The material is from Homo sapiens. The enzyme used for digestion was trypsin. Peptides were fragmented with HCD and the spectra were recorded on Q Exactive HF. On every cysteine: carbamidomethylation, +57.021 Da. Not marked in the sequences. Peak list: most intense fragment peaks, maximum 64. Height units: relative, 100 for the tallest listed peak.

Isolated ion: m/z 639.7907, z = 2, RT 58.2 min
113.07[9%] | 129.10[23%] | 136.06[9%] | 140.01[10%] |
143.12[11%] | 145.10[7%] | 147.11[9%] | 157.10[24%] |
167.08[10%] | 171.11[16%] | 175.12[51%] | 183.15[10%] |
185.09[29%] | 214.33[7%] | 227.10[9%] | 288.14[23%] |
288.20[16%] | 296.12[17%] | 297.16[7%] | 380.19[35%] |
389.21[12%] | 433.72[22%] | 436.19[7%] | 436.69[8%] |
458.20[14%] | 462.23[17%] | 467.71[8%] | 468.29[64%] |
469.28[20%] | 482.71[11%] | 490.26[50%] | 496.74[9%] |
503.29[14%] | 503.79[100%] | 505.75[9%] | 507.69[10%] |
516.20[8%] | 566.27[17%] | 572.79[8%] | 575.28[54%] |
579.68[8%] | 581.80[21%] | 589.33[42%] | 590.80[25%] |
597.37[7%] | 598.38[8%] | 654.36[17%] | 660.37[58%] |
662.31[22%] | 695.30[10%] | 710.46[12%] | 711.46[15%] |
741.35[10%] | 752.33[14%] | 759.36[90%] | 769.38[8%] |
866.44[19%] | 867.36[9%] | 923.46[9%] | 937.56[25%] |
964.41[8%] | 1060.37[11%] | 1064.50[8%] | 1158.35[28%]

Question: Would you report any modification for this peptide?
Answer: Affirmative: phosphorylation on T10.

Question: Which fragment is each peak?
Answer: 175.12 = y1+ +R, 288.20 = y2+ +I, 566.27 = y4+ +PT(ph), 752.33 = y6+ +GE, 867.36 = y7+ +D, 964.41 = y8+ +P, 482.71 = y8++, 171.11 = b2+ +LG, 468.29 = y4-H3PO4+, 654.36 = y6-H3PO4+, 769.38 = y7-H3PO4+, 866.44 = y8-H3PO4+, 433.72 = y8-H3PO4++, 923.46 = y9-H3PO4+, 462.23 = y9-H3PO4++, 505.75 = y10-H3PO4++, 297.16 = b4-H2O+, 143.12 = a2+, 590.80 = precursor-H3PO4++

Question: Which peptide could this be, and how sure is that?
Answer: LGSGPDGEPT(ph)IR [99%]

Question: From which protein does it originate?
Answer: Protein kinase C gamma type (PRKCG, P05129), residues 598 to 609.